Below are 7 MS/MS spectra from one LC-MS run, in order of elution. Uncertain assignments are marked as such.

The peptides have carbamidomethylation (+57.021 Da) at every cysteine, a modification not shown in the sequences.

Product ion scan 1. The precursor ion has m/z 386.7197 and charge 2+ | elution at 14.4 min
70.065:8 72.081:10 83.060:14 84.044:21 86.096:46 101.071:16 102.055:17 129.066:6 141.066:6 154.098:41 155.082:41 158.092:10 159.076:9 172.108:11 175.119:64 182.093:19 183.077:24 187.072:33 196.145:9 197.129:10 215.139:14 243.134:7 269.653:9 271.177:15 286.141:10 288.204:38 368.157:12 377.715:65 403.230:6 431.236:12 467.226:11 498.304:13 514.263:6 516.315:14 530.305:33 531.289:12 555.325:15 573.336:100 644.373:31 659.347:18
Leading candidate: QAGEVLR [fairly confident, 90%]
Fragment assignments: 175.119 = y1, 288.204 = y2, 516.315 = y4, 573.336 = y5, 644.373 = y6, 158.092 = y1-NH3, 271.177 = y2-NH3, 498.304 = y4-H2O, 555.325 = y5-H2O, 182.093 = b2-H2O, 183.077 = b2-NH3, 368.157 = b4-H2O, 467.226 = b5-H2O, 101.071 = a1, 172.108 = a2, 377.715 = prec-H2O 2+, 129.066 = int(AG), 159.076 = int(GE-CO), 187.072 = int(GE), 286.141 = int(GEV), 72.081 = immonium V, 84.044 = immonium E-H2O, 86.096 = immonium L/I, 102.055 = immonium E

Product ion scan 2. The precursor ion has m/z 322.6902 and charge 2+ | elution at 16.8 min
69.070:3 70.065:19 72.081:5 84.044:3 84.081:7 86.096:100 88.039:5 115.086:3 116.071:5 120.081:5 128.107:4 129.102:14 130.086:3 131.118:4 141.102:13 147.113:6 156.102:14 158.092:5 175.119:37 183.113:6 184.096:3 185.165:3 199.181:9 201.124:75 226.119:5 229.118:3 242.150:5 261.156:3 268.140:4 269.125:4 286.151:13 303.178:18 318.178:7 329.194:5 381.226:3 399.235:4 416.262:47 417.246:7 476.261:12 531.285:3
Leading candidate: VGAAAQK [doubtful, 30%]; another sequence or form [leaning, 70%]
Fragment assignments: 147.113 = y1, 417.246 = y4, 130.086 = y1-NH3, 399.235 = y4-H2O, 129.102 = a2, 72.081 = immonium V, 84.044 = immonium Q-NH3, 84.081 = immonium K-NH3

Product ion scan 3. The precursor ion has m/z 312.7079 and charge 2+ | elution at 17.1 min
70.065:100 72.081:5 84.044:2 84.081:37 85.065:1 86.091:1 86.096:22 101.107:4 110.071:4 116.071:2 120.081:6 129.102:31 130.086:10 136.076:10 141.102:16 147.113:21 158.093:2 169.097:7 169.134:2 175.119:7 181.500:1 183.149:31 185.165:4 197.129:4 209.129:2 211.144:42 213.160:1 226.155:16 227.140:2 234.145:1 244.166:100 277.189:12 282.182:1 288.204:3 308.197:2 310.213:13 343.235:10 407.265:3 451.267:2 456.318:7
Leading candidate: no peptide assigned

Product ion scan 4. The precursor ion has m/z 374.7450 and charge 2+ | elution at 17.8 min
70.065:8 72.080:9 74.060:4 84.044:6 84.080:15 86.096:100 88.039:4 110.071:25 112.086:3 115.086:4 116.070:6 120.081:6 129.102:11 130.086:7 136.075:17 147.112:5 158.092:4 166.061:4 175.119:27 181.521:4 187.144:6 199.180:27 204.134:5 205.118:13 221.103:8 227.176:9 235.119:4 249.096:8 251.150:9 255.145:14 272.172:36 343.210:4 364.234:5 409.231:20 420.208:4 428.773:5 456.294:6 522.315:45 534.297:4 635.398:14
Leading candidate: no reliable match

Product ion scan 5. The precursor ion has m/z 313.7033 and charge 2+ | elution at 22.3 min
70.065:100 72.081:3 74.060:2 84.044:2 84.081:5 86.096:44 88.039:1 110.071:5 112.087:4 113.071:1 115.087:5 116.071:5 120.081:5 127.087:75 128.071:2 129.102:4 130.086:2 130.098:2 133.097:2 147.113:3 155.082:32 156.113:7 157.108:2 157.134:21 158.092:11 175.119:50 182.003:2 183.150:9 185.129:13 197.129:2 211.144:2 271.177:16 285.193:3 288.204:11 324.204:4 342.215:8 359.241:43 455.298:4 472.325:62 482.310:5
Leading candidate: none found

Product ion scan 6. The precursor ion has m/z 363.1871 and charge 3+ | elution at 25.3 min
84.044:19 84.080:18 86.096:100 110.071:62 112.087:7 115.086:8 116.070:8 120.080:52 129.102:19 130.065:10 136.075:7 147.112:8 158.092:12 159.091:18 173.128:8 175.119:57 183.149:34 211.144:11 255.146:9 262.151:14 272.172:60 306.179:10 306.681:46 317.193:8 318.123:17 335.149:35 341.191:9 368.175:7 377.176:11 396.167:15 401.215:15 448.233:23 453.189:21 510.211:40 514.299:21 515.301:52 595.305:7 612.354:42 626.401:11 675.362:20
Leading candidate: QFHGGLLCR [fairly confident, 90%]
Fragment assignments: 175.119 = y1, 335.149 = y2, 448.233 = y3, 675.362 = y6, 158.092 = y1-NH3, 318.123 = y2-NH3, 396.167 = b3-NH3, 453.189 = b4-NH3, 510.211 = b5-NH3, 84.044 = immonium Q-NH3, 86.096 = immonium L/I, 110.071 = immonium H, 112.087 = immonium R-NH3, 120.080 = immonium F

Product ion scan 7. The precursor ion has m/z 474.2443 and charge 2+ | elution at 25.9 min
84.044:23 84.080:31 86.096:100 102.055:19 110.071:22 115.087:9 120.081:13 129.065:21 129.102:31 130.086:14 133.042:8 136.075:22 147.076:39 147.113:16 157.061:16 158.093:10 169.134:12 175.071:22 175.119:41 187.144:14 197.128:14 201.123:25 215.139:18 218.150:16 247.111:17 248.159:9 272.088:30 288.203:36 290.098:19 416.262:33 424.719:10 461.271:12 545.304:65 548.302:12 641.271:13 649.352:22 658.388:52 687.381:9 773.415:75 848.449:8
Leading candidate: SSSTPAELR [tentative, 45%]; another sequence or form [tentative, 55%]
Fragment assignments: 175.119 = y1, 288.203 = y2, 773.415 = y7, 175.071 = b2, 158.093 = y1-NH3, 157.061 = b2-H2O, 147.076 = a2, 84.044 = immonium E-H2O, 86.096 = immonium L/I, 102.055 = immonium E

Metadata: This sample is of Toxoplasma gondii ME49 origin. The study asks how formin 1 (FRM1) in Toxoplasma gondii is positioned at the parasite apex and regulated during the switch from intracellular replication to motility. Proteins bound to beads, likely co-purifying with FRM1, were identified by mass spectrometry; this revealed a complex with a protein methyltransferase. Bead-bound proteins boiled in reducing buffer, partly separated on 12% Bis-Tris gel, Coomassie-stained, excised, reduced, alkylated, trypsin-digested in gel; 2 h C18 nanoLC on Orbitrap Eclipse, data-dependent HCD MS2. Cleavage enzyme: trypsin. Source instrument: Orbitrap Eclipse.